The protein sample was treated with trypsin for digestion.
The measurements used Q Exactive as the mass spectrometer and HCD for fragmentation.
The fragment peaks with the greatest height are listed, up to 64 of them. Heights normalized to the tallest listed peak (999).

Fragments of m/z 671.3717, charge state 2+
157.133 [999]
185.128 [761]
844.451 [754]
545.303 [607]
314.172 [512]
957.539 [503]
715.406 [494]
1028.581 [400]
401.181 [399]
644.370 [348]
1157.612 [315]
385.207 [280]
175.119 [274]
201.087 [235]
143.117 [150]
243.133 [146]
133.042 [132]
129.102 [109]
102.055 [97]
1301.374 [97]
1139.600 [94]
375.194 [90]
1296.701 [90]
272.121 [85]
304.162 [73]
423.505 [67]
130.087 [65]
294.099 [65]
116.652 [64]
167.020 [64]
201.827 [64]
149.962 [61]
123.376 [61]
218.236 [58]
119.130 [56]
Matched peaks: y1 +R at 175.119; y2 +E at 304.162; y3 +A at 375.194; y5 +GL at 545.303; y6 +V at 644.370; y7 +A at 715.406; y8 +E at 844.451; y9 +L at 957.539; y10 +A at 1028.581; y11 +E at 1157.612; b2 +AL at 185.128; b3 +E at 314.172; b4 +A at 385.207; y11-H2O at 1139.600; a2 at 157.133; internal EA at 201.087; internal LE at 243.133; Imm-E at 102.055
Rank 1: ALEALEAVGLAER (confidence 99%)
Molecular formula: C58H100N16O20
Calculated mass: 1340.7300 Da
Mass error: -0.8 ppm
Explained intensity: 81%
Cleavages seen: 10 of 12
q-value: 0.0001
Precursor neutral mass: 1340.729 Da
Order not shown by the fragments: A1-L2, G9-L10